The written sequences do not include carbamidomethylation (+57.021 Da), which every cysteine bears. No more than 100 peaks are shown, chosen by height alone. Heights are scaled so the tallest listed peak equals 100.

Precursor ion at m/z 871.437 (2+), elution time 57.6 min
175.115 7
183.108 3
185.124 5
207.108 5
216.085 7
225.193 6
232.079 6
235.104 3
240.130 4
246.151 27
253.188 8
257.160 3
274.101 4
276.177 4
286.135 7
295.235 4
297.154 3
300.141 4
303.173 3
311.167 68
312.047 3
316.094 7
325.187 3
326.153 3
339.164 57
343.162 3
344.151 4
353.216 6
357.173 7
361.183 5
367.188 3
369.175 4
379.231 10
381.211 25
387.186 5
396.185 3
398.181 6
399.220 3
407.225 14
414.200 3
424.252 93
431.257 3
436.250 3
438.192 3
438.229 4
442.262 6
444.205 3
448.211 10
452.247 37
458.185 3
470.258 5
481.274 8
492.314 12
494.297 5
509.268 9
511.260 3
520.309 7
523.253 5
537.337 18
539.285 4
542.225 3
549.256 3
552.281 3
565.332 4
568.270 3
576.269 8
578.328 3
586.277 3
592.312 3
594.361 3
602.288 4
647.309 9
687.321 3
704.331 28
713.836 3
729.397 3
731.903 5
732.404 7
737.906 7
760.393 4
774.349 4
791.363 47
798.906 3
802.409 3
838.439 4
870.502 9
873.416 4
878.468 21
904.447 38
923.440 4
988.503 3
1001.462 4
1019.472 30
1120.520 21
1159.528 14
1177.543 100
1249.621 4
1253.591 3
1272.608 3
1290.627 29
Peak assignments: 274.101 = internal-GTD | 339.164 = b(4) | 344.151 = y(3)-NH3 | 361.183 = y(3) | 381.211 = internal-D(-h2o)GLL | 387.186 = internal-LGTD | 424.252 = a(5) | 448.211 = y(4) | 452.247 = b(5) | 537.337 = a(6) | 565.332 = b(6) | 576.269 = y(5) | 647.309 = y(6) | 704.331 = y(7) | 791.363 = y(8) | 904.447 = y(9) | 1001.462 = y(10)-H2O | 1019.472 = y(10) | 1120.520 = y(11) | 1159.528 = y(12)-H2O | 1177.543 = y(12) | 1272.608 = y(13)-H2O | 1290.627 = y(13)
Likeliest peptide: LAD(-h2o)GLLGTDLSGAQSDAR
ID confidence: 85%
Molecular formula: C72H120N22O28
Bond coverage: 12 of 17
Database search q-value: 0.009
Protein: Uncharacterized protein gp29 (gp29, A9J7B2)
Position in protein: 10-27
Stretches of unproven order: L1-G4, D16-R18

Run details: The sample was obtained from Pseudomonas phage LUZ19. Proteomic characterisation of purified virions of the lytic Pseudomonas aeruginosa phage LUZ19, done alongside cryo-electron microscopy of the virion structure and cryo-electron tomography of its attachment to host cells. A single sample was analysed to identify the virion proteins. Peptides were generated by digestion with trypsin. Analysis was carried out on impact II.